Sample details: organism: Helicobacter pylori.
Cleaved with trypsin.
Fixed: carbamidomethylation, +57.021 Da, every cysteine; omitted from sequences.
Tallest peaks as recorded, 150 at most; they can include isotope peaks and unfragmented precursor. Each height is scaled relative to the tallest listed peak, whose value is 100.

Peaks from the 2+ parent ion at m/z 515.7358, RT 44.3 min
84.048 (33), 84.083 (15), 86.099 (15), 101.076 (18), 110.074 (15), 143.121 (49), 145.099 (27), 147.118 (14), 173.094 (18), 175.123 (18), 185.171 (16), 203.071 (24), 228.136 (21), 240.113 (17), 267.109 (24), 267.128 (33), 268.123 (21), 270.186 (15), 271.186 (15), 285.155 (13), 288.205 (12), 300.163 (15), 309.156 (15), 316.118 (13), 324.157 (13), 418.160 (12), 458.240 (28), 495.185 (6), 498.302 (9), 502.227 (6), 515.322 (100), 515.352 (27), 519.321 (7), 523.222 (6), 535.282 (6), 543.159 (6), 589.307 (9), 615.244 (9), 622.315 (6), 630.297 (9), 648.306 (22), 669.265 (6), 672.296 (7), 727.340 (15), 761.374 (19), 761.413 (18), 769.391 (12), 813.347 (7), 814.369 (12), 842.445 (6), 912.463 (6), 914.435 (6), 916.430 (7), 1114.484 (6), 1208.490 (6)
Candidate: GGM(ox)FSYPQK
Conf.: 0.90
Share of listed intensity explained: 3%; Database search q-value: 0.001; Neutral mass: 1029.457 Da; Order taken from the database: Y6-K9
Fragment assignments: 535.282 y4, 622.315 y5, 769.391 y6, 916.430 y7